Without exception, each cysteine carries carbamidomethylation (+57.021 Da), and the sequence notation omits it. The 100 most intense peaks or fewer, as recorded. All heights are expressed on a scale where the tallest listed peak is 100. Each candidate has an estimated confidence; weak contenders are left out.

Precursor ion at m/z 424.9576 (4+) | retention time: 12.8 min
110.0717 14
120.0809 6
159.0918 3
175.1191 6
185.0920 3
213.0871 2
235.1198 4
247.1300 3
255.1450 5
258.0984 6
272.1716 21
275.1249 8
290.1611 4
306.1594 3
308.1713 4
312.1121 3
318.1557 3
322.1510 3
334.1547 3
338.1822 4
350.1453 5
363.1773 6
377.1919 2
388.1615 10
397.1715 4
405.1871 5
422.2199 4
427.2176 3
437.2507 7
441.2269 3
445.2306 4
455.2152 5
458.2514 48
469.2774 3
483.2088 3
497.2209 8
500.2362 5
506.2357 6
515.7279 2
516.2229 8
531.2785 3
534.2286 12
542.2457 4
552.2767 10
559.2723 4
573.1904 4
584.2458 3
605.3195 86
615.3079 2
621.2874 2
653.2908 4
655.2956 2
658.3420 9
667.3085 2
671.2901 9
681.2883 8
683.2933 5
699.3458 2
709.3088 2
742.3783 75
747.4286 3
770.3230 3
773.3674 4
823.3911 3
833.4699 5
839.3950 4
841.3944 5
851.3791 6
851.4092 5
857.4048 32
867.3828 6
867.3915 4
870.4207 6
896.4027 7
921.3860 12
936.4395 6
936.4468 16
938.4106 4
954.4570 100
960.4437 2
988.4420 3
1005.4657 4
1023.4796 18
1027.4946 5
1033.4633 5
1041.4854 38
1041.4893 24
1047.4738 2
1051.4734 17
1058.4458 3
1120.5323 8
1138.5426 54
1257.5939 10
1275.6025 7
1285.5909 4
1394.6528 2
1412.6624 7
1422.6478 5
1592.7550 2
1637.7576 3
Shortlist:
#1 NGLHHPSPDHFWPR - 99%
Chemical formula: C78H105N25O19
Monoisotopic mass: 1695.8019 Da
Share of listed intensity explained: 67%
Cleavages seen: 11 of 13
Protein: Exostosin-1 (EXT1, Q16394)
Observed mass: 1695.801 Da
Order not shown by the fragments: N1-L3
Peak identities: {"175.1191": "y1", "272.1716": "y2", "458.2514": "y3", "605.3195": "y4", "742.3783": "y5", "857.4048": "y6", "954.4570": "y7", "1041.4893": "y8", "1138.5426": "y9", "1275.6025": "y10", "1412.6624": "y11", "559.2723": "b5", "255.1450": "y2-NH3", "441.2269": "y3-NH3", "839.3950": "y6-H2O", "936.4468": "y7-H2O", "1023.4796": "y8-H2O", "1120.5323": "y9-H2O", "1257.5939": "y10-H2O", "1394.6528": "y11-H2O", "405.1871": "b4-NH3", "542.2457": "b5-NH3", "363.1773": "b7-H2O++", "823.3911": "b8-NH3", "938.4106": "b9-NH3", "531.2785": "a5", "185.0920": "int. PS", "213.0871": "int. PD", "235.1198": "int. HP", "247.1300": "int. HH-CO", "275.1249": "int. HH", "306.1594": "int. FW-CO", "308.1713": "int. GLH", "322.1510": "int. HPS", "334.1547": "int. FW", "350.1453": "int. PDH", "397.1715": "int. PSPD", "445.2306": "int. GLHH", "534.2286": "int. PSPDH", "683.2933": "int. PDHFW", "110.0717": "immonium H", "120.0809": "immonium F", "159.0918": "immonium W"}

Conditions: organism=Homo sapiens. Purified EXT1-EXT2 complex separated by SDS-PAGE, in-gel trypsin digestion; nanoLC (Reprosil C18, 50 min gradient) coupled to Q Exactive Plus, data-dependent top-10 HCD, positive mode. Recorded for this sample: strain: FreeStyle 293-F; material: purified recombinant protein complex (EXT1-EXT2); genotype: co-expression of N-terminally truncated EXT1 and EXT2 (His-tagged, secreted); extract: in-gel trypsin digest. Protein cleavage by trypsin.